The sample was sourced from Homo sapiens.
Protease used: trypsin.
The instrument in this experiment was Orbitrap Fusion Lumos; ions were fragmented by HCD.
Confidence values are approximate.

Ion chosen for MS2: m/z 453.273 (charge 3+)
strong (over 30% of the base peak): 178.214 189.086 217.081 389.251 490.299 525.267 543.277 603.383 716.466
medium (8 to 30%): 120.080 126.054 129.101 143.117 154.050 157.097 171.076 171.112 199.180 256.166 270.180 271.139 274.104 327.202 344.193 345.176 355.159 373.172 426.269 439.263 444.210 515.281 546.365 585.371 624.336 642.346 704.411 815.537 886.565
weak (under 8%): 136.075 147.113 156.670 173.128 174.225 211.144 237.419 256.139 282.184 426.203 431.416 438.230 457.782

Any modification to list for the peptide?
Yes - a diglycine remnant of ubiquitin on K11.

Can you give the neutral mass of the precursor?
Applying (m/z − 1.00728) × 3 yields 1356.797 Da.

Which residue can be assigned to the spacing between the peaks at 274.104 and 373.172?
Observed difference: 99.068. Matching residue: valine (V). Residue mass: 99.068.

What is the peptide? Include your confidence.
SEGVVAVLLTK[GG]K
Match confidence: near certain

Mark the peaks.
129.101 y1-H2O; 143.117 int. VA-CO; 147.113 y1; 157.097 int. GV; 171.112 int. VA; 189.086 a2; 217.081 b2; 256.166 int. GVV; 270.180 int. VVA; 274.104 b3; 327.202 int. GVVA; 344.193 int. TK[GG]; 345.176 a4; 355.159 b4-H2O; 373.172 b4; 389.251 y2; 490.299 y3; 515.281 a6; 525.267 b6-H2O; 543.277 b6; 585.371 y4-H2O; 603.383 y4; 624.336 b7-H2O; 642.346 b7; 716.466 y5; 815.537 y6; 886.565 y7

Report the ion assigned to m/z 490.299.
It is y3 at m/z 490.299: the last 3 residues (TKK), charge 1+.